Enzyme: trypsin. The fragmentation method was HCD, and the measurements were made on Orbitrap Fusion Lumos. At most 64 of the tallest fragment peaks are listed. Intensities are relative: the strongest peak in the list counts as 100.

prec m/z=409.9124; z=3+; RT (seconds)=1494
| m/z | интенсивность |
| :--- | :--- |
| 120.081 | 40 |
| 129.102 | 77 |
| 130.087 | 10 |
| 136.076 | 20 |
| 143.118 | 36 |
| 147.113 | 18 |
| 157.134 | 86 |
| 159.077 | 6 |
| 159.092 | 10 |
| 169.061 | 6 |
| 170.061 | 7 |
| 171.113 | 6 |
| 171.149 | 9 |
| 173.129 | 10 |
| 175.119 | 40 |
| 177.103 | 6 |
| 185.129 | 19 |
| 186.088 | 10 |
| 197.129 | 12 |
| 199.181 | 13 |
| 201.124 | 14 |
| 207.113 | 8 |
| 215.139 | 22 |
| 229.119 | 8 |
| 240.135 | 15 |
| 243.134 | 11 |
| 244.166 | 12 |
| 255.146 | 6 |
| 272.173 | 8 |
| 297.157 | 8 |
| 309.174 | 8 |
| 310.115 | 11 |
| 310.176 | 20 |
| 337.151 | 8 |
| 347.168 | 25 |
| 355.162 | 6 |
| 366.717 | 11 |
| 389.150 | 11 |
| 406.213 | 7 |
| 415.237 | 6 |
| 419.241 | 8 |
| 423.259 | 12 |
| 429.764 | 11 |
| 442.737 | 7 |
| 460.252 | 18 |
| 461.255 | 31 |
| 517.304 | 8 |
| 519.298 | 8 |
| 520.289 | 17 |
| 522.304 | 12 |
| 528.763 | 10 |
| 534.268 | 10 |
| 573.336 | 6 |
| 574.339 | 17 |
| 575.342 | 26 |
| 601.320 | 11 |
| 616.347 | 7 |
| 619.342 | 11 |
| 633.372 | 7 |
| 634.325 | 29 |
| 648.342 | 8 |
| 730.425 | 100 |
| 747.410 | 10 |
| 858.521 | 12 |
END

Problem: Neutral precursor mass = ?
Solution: Subtract 1.00728 from the m/z and multiply the result by 3: 1226.715 Da.

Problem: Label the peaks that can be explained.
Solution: y1 +R = 175.12, y2 +P = 272.17, y3 +F = 419.24, y4 +T = 520.29, y5 +L = 633.37, y6 +P = 730.43, y7 +K = 858.52, y7²⁺ = 429.76, y9²⁺ +GQ = 522.30, b2 +AL = 185.13, y2-NH3 = 255.15, y5-NH3 = 616.35, a2 = 157.13, immonium F = 120.08

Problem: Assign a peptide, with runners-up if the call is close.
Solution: ALGQKPLTFPR (confident, 99%)

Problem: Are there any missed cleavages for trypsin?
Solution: Count: 0.

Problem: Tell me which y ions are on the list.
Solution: y1, y2, y3, y4, y5, y6, y7 and y9.

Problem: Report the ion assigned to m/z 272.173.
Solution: m/z 272.173, ion y2, the last 2 residues (PR), charge 1+.

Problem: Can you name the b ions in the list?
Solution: b2.